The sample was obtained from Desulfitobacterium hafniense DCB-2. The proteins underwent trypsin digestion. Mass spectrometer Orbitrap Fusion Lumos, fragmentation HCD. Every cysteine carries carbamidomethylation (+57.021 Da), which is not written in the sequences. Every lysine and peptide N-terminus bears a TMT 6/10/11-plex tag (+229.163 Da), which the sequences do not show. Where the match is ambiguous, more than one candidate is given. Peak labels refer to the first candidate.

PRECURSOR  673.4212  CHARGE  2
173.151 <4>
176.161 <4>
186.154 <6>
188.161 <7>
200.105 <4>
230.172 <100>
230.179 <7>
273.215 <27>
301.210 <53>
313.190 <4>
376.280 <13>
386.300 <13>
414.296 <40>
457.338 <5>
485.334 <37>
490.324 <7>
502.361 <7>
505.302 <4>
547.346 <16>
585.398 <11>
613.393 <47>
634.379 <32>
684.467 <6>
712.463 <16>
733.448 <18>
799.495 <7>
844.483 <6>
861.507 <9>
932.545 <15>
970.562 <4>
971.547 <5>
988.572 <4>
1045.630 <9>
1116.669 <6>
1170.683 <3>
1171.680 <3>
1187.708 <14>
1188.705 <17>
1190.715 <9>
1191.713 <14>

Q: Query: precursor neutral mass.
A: Neutral mass: 1344.828 Da; formula: (m/z − 1.00728) × 2.

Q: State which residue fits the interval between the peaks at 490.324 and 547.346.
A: The residue mass of glycine (G) is 57.021, which matches the gap of 57.022.

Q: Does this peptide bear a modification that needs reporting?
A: Modifications to report: none.

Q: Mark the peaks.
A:
  376.280 y1
  490.324 y2
  547.346 y3
  634.379 y4
  733.448 y5
  861.507 y6
  932.545 y7
  1045.630 y8
  301.210 b1
  414.296 b2
  485.334 b3
  613.393 b4
  712.463 b5
  799.495 b6
  970.562 b8
  844.483 y6-NH3
  273.215 a1
  386.300 a2
  457.338 a3
  585.398 a4
  684.467 a5
  200.105 int. AQ
  313.190 int. LAQ
  230.172 cleaved tag

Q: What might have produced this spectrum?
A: {"ALAQVSGNK": "99%"}